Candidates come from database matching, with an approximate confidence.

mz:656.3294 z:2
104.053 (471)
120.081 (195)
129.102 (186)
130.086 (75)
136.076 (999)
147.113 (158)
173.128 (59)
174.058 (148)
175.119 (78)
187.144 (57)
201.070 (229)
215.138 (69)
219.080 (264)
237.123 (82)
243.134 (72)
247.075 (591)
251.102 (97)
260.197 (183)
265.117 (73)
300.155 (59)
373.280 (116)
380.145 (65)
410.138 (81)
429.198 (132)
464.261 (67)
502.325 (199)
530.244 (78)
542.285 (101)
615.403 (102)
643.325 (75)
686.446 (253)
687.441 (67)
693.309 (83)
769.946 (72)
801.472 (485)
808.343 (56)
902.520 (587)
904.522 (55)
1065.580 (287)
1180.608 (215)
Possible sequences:
- MDYTDAIEILK | secure
Precursor error: +1.1 ppm | Cleavages seen: 10 of 10 | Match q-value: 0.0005
Peak labels:
104.053 (471) [imm M]
120.081 (195) [?]
129.102 (186) [y1-H2O]
130.086 (75) [y1-NH3]
136.076 (999) [imm Y]
147.113 (158) [y1]
173.128 (59) [?]
174.058 (148) [?]
175.119 (78) [?]
187.144 (57) [?]
201.070 (229) [?]
215.138 (69) [int. IE-CO]
219.080 (264) [a2]
237.123 (82) [int. YT-CO]
243.134 (72) [int. IE]
247.075 (591) [b2]
251.102 (97) [?]
260.197 (183) [y2]
265.117 (73) [int. YT]
300.155 (59) [int. DAI]
373.280 (116) [y3]
380.145 (65) [int. DYT]
410.138 (81) [b3]
429.198 (132) [int. DAIE]
464.261 (67) [?]
502.325 (199) [y4]
530.244 (78) [?]
542.285 (101) [?]
615.403 (102) [y5]
643.325 (75) [?]
686.446 (253) [y6]
687.441 (67) [?]
693.309 (83) [?]
769.946 (72) [?]
801.472 (485) [y7]
808.343 (56) [?]
902.520 (587) [y8]
904.522 (55) [?]
1065.580 (287) [y9]
1180.608 (215) [y10]

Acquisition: Experimental condition: organism: unclassified Chromatiaceae bacterium; strain: isolate SS13; material: cells. Digestion: trypsin. The experiment used Q Exactive HF as its mass spectrometer.